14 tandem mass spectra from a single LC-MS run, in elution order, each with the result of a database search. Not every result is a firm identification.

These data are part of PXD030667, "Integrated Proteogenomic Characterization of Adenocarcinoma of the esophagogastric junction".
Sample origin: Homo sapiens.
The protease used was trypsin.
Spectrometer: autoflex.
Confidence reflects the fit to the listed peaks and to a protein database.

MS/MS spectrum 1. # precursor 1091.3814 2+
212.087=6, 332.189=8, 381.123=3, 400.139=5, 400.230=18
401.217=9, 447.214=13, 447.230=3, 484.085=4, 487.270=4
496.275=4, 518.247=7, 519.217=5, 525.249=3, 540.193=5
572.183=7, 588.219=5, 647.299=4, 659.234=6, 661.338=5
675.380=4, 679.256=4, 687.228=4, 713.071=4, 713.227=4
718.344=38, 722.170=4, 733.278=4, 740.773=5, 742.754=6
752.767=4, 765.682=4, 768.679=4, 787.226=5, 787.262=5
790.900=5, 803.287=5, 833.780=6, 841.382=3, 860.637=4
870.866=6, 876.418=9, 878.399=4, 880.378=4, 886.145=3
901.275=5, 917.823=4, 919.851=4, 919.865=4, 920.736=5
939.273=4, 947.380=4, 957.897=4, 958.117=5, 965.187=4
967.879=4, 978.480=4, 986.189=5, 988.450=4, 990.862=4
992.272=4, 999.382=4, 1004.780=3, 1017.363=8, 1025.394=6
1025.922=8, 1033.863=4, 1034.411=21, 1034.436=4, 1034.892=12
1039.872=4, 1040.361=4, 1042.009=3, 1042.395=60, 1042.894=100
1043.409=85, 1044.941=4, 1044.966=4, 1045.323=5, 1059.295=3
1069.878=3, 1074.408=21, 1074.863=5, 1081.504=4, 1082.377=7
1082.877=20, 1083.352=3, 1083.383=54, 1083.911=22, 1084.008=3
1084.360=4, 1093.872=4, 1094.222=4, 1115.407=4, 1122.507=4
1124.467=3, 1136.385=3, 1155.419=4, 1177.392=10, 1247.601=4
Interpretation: C[Carbamidomethyl]RSDS[Phospho]EDEC[Carbamidomethyl]STQEADGQK, about even; alternatively C[Carbamidomethyl]RS[Phospho]DSEDEC[Carbamidomethyl]STQEADGQK, less likely; alternatively C[Carbamidomethyl]RSDSEDEC[Carbamidomethyl]S[Phospho]TQEADGQK, less likely
Assigned peaks (best match):
332.19 → y3+
447.21 → y4+
518.25 → y5+
647.30 → y6+
876.42 → y8+
1059.30 → b8+
588.22 → b5-H3PO4+
1042.40 → precursor-H3PO4++
1082.38 → precursor-H2O++
1082.88 → precursor-NH3++
1042.89 → precursor-H3PO4++ isotope

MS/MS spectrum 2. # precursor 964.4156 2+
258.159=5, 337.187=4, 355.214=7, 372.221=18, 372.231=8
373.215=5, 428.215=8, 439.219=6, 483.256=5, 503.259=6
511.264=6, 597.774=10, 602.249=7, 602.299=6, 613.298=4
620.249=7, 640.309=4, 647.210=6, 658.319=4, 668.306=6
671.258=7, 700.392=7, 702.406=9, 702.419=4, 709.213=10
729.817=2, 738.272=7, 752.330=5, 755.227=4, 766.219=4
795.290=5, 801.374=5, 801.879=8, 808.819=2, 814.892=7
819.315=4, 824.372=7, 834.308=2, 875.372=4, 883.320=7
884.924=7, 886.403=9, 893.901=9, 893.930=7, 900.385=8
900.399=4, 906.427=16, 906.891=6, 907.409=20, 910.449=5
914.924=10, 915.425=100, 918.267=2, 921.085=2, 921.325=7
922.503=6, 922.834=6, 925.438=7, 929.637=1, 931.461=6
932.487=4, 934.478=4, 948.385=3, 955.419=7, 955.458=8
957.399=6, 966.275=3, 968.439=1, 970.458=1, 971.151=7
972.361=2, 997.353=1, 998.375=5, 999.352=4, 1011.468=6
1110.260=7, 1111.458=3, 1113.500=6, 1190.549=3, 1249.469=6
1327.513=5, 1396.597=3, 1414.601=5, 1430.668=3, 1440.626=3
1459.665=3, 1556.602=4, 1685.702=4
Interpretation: S[Phospho]RPTSEGSDIESTEPQK, about even; alternatively SRPTS[Phospho]EGSDIESTEPQK, less likely; alternatively SRPT[Phospho]SEGSDIESTEPQK, less likely
Species: Homo sapiens
Assigned peaks (best match):
372.22 → y3+
602.30 → y5+
931.46 → y8+
1190.55 → y11+
738.27 → b6+
795.29 → b7+
997.35 → b9+
620.25 → b11++
1556.60 → b14+
483.26 → y4-H2O+
801.37 → y7-NH3+
511.26 → b5-H3PO4+
640.31 → b6-H3PO4+
729.82 → b14-H3PO4++
915.43 → precursor-H3PO4++
955.42 → precursor-H2O++

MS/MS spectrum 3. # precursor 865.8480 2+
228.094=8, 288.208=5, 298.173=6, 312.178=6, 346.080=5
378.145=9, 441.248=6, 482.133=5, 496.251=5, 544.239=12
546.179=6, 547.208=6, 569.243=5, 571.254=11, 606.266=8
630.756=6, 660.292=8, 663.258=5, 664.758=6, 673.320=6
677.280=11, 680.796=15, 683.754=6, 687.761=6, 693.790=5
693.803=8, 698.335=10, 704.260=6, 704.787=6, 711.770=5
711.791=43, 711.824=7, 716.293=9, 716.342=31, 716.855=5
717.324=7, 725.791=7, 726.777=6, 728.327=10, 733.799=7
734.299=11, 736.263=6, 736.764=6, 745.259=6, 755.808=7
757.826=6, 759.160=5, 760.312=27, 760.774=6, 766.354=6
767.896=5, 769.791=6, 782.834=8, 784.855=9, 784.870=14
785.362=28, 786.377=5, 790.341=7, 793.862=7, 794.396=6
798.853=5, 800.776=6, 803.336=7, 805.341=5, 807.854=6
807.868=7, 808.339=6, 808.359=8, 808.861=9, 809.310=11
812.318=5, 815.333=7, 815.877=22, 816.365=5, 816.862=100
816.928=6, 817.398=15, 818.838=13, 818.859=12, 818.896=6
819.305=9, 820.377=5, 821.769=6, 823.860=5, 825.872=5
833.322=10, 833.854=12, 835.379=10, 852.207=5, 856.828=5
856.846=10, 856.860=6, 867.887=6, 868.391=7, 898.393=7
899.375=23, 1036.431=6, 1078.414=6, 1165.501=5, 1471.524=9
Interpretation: LPS[Phospho]SETHPEESM[Oxidation]YK, about even; alternatively LPSS[Phospho]ETHPEESM[Oxidation]YK, less likely; alternatively LPSSET[Phospho]HPEESM[Oxidation]YK, less likely
Species: Homo sapiens
Assigned peaks (best match):
544.24 → y4+
899.38 → y7+
1036.43 → y8+
569.24 → y9++
677.28 → y11++
760.77 → y12++
809.31 → y13++
835.38 → y7-CH4SO+
711.79 → y12-H3PO4++
760.31 → y13-H3PO4++
816.86 → precursor-H3PO4++
856.85 → precursor-H2O++

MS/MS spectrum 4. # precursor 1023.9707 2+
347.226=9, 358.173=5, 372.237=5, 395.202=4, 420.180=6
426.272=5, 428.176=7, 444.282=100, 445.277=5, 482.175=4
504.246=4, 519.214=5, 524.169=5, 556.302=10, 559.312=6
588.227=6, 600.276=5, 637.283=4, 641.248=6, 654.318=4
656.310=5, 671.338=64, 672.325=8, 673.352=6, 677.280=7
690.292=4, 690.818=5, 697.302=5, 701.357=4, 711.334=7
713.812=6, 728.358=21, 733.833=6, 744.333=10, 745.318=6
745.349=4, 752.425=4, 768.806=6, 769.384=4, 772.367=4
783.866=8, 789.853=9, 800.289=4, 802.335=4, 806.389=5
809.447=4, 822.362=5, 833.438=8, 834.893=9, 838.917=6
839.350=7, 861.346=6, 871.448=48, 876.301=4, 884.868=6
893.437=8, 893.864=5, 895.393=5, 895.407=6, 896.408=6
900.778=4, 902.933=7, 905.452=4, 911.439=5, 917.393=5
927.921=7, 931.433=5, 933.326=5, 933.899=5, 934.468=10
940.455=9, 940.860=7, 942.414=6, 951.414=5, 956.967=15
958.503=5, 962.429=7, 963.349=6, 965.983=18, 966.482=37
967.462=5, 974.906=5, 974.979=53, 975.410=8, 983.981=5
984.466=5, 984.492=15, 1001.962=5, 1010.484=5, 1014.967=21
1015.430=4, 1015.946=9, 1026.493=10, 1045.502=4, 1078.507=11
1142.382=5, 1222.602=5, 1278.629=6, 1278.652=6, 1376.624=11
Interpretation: KELQGDGPPSS[Phospho]PTNDPTVK, more likely than not; alternatively KELQGDGPPS[Phospho]SPTNDPTVK, less likely
Species: Homo sapiens
Assigned peaks (best match):
347.23 → y3+
444.28 → y4+
559.31 → y5+
673.35 → y6+
871.45 → y8+
1376.62 → y13+
895.41 → y17++
556.30 → b5+
671.34 → b6+
728.36 → b7+
637.28 → b12++
802.34 → b15++
426.27 → y4-H2O+
940.46 → y9-H3PO4+
1278.63 → y13-H3PO4+
951.41 → y18-NH3++
654.32 → b6-NH3+
711.33 → b7-NH3+
905.45 → b9-NH3+
1078.51 → b11-H3PO4+
942.41 → b18-NH3++
974.98 → precursor-H3PO4++
1014.97 → precursor-H2O++
428.18 → int PTND

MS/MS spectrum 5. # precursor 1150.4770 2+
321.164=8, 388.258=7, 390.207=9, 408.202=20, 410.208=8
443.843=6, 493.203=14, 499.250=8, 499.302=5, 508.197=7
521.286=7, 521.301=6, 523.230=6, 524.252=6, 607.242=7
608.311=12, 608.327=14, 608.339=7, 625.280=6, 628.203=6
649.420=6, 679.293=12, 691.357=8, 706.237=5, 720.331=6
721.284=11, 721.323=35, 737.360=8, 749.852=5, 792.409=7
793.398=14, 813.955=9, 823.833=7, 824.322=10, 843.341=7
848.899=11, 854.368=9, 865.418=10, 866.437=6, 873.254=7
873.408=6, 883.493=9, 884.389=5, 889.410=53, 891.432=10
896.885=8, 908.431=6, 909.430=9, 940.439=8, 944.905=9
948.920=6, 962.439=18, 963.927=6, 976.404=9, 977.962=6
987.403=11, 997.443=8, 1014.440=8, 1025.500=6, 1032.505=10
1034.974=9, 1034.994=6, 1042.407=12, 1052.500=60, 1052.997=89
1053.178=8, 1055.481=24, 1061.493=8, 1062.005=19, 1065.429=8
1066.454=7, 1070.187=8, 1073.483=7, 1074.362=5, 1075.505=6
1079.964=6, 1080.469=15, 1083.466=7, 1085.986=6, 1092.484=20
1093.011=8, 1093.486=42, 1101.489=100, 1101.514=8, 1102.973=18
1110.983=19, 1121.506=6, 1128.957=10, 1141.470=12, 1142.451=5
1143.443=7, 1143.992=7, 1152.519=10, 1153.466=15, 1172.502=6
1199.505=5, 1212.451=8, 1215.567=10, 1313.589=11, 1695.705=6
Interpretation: YNTEGRVS[Phospho]PSPS[Phospho]QESLSSSK, about even; alternatively YNTEGRVS[Phospho]PS[Phospho]PSQESLSSSK, about even
Species: Homo sapiens
Assigned peaks (best match):
408.20 → y4+
521.29 → y5+
608.33 → y6+
737.36 → y7+
865.42 → y8+
896.89 → y16++
508.20 → b4+
721.32 → b6+
987.40 → b8+
720.33 → y7-NH3+
1199.51 → y11-NH3+
1215.57 → y12-H3PO4+
889.41 → b8-H3PO4+
1066.45 → b9-H2O+
1073.48 → b10-H3PO4+
1153.47 → b10-H2O+
1101.49 → precursor-H3PO4++
1141.47 → precursor-H2O++
706.24 → int PSPS[Phospho]QE

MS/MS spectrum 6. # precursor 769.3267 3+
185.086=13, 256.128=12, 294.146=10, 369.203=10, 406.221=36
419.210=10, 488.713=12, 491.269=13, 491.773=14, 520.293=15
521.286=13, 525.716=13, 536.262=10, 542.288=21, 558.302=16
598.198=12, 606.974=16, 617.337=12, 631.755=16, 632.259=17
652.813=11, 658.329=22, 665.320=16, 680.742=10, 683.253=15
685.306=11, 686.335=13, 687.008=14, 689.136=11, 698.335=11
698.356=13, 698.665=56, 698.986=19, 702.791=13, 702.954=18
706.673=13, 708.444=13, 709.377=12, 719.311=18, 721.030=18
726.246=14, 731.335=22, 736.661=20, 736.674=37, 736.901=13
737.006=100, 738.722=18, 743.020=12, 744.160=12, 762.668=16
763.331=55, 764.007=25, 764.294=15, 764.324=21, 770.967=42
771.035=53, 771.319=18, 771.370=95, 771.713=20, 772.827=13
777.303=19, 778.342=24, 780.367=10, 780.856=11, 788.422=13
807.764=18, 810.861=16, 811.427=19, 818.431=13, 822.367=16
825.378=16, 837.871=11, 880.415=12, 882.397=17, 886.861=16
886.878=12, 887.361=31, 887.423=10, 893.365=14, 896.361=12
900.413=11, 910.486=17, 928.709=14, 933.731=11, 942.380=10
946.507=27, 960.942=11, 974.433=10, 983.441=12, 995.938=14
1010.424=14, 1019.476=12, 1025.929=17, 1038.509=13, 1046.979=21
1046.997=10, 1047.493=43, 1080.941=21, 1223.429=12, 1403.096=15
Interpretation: SPPRPSPGGLHYS[Phospho]DEDIC[Carbamidomethyl]NK, highly likely
Calculated monoisotopic mass: 2304.9835 Da | Species: Homo sapiens
Assigned peaks:
778.34 → y6+
893.37 → y7+
1223.43 → y9+
680.74 → y10++
946.51 → b10+
542.29 → b11++
886.86 → b16++
632.26 → y5-NH3+
631.76 → y10-H3PO4++
658.33 → b13-H3PO4++
780.37 → b15-H3PO4++
837.87 → b16-H3PO4++
974.43 → b18-H3PO4++
736.67 → precursor-H3PO4+++
763.33 → precursor-H2O+++
887.36 → b16++ isotope

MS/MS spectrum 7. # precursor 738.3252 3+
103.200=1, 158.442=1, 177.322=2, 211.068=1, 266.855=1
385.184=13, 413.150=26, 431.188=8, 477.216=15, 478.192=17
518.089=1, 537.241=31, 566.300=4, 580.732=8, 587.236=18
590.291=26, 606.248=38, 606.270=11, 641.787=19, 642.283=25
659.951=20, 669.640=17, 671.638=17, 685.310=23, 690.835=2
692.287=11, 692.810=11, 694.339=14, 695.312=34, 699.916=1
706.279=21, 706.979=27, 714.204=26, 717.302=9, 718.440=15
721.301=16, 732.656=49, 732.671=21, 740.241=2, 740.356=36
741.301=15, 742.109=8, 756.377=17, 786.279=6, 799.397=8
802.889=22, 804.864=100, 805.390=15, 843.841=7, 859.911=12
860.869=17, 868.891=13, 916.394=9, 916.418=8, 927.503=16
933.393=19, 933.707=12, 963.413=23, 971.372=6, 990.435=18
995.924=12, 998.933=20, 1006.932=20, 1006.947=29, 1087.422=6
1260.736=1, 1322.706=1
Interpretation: EAFEQPQTSST[Phospho]PPRDLDSK, about even; alternatively EAFEQPQTSS[Phospho]TPPRDLDSK, less likely; alternatively EAFEQPQTS[Phospho]STPPRDLDSK, less likely
Species: Homo sapiens
Assigned peaks (best match):
927.50 → y8+
641.79 → y11++
804.86 → y14++
868.89 → y15++
1006.95 → y17++
671.64 → y17+++
695.31 → y18+++
990.44 → b17++
587.24 → b5-H2O+
732.66 → precursor-NH3+++
642.28 → y11++ isotope

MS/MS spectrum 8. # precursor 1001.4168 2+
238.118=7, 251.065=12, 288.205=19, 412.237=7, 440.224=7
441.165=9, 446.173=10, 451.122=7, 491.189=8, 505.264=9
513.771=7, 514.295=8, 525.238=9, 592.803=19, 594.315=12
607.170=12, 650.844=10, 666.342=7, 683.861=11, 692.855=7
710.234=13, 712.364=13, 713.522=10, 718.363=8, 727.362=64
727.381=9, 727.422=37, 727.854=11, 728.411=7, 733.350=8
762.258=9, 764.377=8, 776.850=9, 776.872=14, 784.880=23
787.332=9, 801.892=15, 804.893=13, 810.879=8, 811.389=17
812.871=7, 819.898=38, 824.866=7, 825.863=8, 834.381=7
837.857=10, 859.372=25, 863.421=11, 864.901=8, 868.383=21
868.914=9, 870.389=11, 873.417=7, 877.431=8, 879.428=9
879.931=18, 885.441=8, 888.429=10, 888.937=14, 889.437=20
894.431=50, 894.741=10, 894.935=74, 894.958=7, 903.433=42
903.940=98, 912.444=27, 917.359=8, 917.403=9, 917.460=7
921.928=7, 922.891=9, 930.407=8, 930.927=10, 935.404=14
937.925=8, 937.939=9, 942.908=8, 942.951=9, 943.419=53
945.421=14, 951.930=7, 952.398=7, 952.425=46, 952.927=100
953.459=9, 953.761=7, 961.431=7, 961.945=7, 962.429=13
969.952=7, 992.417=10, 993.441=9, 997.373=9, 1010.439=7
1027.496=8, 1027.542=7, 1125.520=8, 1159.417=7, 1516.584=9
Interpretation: APS[Phospho]DSS[Phospho]LGTPSDGRPELR, about even; alternatively APS[Phospho]DS[Phospho]SLGTPSDGRPELR, about even
Species: Homo sapiens
Assigned peaks (best match):
288.21 → y2+
514.30 → y4+
727.42 → y6+
513.77 → y9++
592.80 → y11++
917.36 → y16++
451.12 → b4+
912.44 → y8-NH3+
505.26 → y9-NH3++
683.86 → y13-H3PO4++
727.38 → y14-H3PO4++
784.88 → y15-H3PO4++
824.87 → y15-H2O++
868.38 → y16-H3PO4++
238.12 → b3-H3PO4+
607.17 → b6-H3PO4+
952.43 → precursor-H3PO4++
992.42 → precursor-H2O++
952.93 → precursor-H3PO4++ isotope

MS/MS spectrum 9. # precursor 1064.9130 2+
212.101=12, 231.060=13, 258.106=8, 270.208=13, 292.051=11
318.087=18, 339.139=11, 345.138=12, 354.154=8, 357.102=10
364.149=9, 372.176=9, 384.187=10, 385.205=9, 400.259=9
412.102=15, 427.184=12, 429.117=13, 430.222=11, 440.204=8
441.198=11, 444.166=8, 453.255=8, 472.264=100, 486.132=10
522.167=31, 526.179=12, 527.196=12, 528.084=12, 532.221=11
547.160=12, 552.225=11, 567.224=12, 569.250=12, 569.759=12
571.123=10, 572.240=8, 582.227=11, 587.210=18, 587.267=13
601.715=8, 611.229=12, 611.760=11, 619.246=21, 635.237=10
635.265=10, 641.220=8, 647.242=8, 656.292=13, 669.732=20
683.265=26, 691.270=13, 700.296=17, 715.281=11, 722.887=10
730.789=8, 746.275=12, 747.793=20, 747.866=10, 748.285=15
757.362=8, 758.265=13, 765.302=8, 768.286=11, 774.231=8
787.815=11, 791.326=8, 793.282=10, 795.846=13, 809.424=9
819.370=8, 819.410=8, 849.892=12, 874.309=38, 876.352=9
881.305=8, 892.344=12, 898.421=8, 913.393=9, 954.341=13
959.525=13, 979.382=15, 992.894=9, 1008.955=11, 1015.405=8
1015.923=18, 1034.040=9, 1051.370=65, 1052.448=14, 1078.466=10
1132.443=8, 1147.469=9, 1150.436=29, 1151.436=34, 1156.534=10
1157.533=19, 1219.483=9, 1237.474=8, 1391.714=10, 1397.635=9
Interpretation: IHSNS[Phospho]SSEEVSQELESDDG, less likely; alternatively IHS[Phospho]NSSSEEVSQELESDDG, less likely; alternatively IHSNSS[Phospho]SEEVSQELESDDG, less likely; alternatively IHSNSSS[Phospho]EEVSQELESDDG, less likely
Species: Homo sapiens
Assigned peaks (best match):
522.17 → y5+
892.34 → y8+
979.38 → y9+
1078.47 → y10+
793.28 → b7+
1051.37 → b9+
1150.44 → b10+
1237.47 → b11+
619.25 → b11++
683.27 → b12++
747.79 → b13++
746.28 → y7-H2O+
1052.45 → b10-H3PO4+
1132.44 → b10-H2O+
1219.48 → b11-H2O+
1015.92 → precursor-H3PO4++
339.14 → int HSN
345.14 → int SQE
372.18 → int ELE
1151.44 → b10+ isotope

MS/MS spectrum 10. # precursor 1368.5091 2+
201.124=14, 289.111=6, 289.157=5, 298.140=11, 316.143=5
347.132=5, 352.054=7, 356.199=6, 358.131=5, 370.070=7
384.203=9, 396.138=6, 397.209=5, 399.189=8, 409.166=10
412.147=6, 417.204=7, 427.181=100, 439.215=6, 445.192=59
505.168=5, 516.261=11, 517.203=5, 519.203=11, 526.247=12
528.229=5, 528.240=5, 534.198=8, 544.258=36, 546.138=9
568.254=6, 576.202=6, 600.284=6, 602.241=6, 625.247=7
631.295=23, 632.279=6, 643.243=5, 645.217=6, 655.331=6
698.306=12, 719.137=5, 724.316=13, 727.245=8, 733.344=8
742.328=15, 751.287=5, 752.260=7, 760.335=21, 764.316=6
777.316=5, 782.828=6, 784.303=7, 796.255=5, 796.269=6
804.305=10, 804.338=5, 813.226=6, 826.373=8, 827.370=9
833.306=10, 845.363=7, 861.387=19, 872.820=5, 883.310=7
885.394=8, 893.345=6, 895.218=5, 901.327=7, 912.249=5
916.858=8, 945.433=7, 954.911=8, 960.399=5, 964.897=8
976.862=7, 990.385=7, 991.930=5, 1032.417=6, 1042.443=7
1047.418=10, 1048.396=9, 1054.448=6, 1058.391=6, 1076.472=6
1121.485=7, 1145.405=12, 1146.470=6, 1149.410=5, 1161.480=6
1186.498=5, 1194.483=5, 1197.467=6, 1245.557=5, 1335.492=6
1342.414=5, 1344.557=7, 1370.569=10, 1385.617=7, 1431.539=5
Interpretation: DLSEVSETTESTDVKDS[Phospho]SEASDS[Phospho]AS, less likely; alternatively DLSEVSETTESTDVKDSS[Phospho]EASDS[Phospho]AS, less likely; alternatively DLSEVSETTESTDVKDS[Phospho]SEAS[Phospho]DSAS, less likely; alternatively DLSEVSETTESTDVKDSS[Phospho]EAS[Phospho]DSAS, less likely
Assigned peaks (best match):
546.14 → y5+
445.19 → b4+
544.26 → b5+
631.30 → b6+
760.34 → b7+
861.39 → b8+
519.20 → y6-H3PO4+
1145.41 → y11-H3PO4+
298.14 → b3-H2O+
427.18 → b4-H2O+
526.25 → b5-H2O+
742.33 → b7-H2O+
201.12 → a2+

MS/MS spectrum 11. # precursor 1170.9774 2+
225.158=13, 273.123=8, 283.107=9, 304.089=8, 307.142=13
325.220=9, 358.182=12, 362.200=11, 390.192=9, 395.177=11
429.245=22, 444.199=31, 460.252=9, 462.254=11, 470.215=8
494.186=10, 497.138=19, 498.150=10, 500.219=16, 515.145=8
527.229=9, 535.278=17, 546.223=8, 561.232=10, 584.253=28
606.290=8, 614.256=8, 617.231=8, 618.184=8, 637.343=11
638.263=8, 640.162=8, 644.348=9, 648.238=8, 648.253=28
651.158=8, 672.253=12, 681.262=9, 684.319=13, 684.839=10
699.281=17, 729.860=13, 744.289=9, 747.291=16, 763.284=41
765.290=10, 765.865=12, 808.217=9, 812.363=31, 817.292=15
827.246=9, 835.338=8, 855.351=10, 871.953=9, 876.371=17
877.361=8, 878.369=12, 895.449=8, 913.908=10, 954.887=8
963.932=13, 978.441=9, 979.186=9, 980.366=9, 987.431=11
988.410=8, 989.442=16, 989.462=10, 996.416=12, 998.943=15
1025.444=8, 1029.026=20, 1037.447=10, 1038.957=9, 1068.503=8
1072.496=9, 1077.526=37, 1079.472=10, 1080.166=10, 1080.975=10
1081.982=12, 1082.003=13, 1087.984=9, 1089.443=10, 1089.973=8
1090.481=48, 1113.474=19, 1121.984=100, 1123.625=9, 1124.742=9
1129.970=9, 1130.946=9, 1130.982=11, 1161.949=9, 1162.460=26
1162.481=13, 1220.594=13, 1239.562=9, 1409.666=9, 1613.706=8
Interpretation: S[Phospho]PSYTNDSTATFIIDGM[Oxidation]HC[Carbamidomethyl]K, almost certain
Calculated monoisotopic mass: 2339.9440 Da | Species: Homo sapiens
Assigned peaks:
307.14 → y2+
444.20 → y3+
648.25 → y5+
763.28 → y6+
876.37 → y7+
989.46 → y8+
1409.67 → y12+
913.91 → y16++
1038.96 → y18++
515.15 → b4+
497.14 → b4-H2O+
747.29 → b7-H3PO4+
827.25 → b7-H2O+
1121.98 → precursor-H3PO4++
1162.46 → precursor-NH3++
494.19 → int YTND

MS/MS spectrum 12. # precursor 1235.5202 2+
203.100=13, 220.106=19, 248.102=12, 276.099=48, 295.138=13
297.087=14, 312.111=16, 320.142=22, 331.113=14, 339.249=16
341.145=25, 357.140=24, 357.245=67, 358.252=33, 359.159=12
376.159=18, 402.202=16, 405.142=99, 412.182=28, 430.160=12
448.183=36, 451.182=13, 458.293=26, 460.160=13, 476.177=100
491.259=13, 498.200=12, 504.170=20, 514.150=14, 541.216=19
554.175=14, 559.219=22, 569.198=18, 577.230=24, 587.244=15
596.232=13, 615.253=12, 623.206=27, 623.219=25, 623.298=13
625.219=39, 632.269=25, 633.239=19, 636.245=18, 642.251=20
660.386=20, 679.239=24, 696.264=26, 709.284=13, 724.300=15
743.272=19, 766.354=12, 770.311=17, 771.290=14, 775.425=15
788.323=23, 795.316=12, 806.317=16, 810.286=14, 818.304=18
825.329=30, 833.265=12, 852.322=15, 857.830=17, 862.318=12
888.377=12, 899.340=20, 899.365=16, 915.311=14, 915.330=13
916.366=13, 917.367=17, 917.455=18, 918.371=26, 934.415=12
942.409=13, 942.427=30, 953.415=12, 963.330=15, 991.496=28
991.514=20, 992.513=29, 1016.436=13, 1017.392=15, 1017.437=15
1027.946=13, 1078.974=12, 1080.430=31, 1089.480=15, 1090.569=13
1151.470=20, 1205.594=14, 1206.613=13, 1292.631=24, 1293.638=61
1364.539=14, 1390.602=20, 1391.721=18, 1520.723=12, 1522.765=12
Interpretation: M[Oxidation]QEAM[Oxidation]TQEVSDVFS[Phospho]DTTTPIK, highly likely
Calculated monoisotopic mass: 2469.0328 Da | Species: Homo sapiens
Assigned peaks:
357.25 → y3+
458.29 → y4+
660.39 → y6+
775.43 → y7+
942.43 → y8+
1089.48 → y9+
1390.60 → y12+
276.10 → b2+
405.14 → b3+
476.18 → b4+
623.22 → b5+
852.32 → b7+
1080.43 → b9+
991.51 → y9-H3PO4+
1090.57 → y10-H3PO4+
1205.59 → y11-H3PO4+
1292.63 → y12-H3PO4+
1391.72 → y13-H3PO4+
1520.72 → y14-H3PO4+
341.15 → b3-CH4SO+
412.18 → b4-CH4SO+
559.22 → b5-CH4SO+
788.32 → b7-CH4SO+
917.37 → b8-CH4SO+
963.33 → b8-H2O+
1016.44 → b9-CH4SO+
1364.54 → b12-NH3+
248.10 → a2+
448.18 → a4+
1017.44 → b9-CH4SO+ isotope

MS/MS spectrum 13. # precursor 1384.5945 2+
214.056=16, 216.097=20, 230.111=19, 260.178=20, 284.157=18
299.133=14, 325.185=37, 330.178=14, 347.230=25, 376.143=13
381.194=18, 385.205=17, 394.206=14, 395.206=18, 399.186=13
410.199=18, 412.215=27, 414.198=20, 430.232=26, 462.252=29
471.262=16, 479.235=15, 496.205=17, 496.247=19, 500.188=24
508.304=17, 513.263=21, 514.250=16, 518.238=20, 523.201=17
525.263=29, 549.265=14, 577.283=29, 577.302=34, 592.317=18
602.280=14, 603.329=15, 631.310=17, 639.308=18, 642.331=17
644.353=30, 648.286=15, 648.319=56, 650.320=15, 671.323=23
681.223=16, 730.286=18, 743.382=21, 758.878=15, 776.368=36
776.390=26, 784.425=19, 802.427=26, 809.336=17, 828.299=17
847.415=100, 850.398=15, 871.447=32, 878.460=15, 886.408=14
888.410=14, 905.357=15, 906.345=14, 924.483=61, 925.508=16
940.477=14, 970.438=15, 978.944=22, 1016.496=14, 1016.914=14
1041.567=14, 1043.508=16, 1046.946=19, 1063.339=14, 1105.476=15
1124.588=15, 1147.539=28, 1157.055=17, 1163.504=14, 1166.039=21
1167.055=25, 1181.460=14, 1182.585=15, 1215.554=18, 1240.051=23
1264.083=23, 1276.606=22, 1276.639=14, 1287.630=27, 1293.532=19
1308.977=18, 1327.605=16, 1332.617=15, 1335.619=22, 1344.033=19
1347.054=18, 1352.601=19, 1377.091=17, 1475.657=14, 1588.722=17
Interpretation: IQTSLTSAS[Phospho]LGS[Phospho]ADENSVAQADDSLK, more likely than not; alternatively IQTSLTS[Phospho]ASLGS[Phospho]ADENSVAQADDSLK, less likely
Species: Homo sapiens
Assigned peaks (best match):
347.23 → y3+
462.25 → y4+
577.28 → y5+
648.32 → y6+
776.37 → y7+
847.42 → y8+
1147.54 → y11+
1276.61 → y12+
430.23 → b4+
644.35 → b6+
802.43 → b8+
1016.50 → y10-NH3+
1588.72 → y16-H3PO4+
325.19 → b3-H2O+
412.22 → b4-H2O+
784.43 → b8-H2O+
871.45 → b9-H3PO4+
1041.57 → b11-H3PO4+
1335.62 → precursor-H3PO4++

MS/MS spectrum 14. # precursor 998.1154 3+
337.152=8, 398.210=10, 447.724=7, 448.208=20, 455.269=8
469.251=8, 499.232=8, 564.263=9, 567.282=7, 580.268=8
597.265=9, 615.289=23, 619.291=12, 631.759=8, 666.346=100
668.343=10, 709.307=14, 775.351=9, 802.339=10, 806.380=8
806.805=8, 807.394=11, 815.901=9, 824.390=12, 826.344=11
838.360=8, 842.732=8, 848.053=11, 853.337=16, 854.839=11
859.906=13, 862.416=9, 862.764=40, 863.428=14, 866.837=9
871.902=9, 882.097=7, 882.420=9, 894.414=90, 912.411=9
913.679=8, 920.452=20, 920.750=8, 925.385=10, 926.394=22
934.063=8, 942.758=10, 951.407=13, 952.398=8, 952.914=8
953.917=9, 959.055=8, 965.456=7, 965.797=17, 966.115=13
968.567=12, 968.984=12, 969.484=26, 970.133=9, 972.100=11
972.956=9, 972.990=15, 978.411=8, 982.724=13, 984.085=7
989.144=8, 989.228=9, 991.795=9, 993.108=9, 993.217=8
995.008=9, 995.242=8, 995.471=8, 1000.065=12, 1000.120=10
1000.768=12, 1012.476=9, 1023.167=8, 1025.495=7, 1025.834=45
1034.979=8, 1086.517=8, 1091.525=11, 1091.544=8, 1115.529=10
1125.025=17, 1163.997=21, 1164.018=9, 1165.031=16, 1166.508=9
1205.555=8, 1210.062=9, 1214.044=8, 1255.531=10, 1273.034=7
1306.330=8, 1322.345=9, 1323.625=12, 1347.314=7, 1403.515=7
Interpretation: SPDPGIVPQEAPVGNSLS[Phospho]ELSEENFDGK, about even; alternatively SPDPGIVPQEAPVGNS[Phospho]LSELSEENFDGK, less likely
Species: Homo sapiens
Assigned peaks (best match):
580.27 → y5+
709.31 → y6+
838.36 → y7+
925.39 → y8+
853.34 → y15++
951.41 → y17++
1164.02 → y21++
567.28 → b6+
666.35 → b7+
1091.54 → b11+
978.41 → y18-NH3++
965.46 → precursor-H3PO4+++
965.80 → precursor-H3PO4+++ isotope